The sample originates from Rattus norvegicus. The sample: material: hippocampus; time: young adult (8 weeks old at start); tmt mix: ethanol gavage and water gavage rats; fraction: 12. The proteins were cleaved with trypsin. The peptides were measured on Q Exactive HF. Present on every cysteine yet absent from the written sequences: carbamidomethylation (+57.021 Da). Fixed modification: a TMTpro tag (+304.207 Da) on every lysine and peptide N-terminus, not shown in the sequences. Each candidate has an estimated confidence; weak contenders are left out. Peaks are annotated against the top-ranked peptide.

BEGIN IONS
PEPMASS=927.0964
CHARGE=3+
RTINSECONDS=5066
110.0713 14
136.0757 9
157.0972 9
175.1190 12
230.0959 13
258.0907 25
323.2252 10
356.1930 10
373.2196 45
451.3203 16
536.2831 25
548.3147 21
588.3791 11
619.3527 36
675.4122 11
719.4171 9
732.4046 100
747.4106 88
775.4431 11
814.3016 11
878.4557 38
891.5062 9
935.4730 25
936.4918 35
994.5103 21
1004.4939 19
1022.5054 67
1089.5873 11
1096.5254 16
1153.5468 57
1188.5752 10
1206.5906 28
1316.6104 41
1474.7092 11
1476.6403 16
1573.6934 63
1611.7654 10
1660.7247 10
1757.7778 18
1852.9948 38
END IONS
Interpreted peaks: Y immonium at 136.08; y1 at 175.12; internal PC-CO at 230.10; internal PC at 258.09; y3-NH3 at 356.19; y3 at 373.22; y4 at 536.28; b2 at 548.31; b3 at 619.35; a4 at 719.42; y6 at 732.40; b4 at 747.41; b5 at 878.46; b6 at 935.47; y8 at 936.49; a7 at 994.51; b7-H2O at 1004.49; b7 at 1022.51; y9 at 1096.53; y10 at 1153.55; b9-H2O at 1188.58; b9 at 1206.59; y11 at 1316.61; y12 at 1476.64; y13 at 1573.69; y14 at 1660.72; y15 at 1757.78
Rank 1: GWAQMGSPSPCYGCGFPVYPTR 99%
Mods: only the fixed ones
Matched intensity: 83%
Bond coverage: 17 of 21
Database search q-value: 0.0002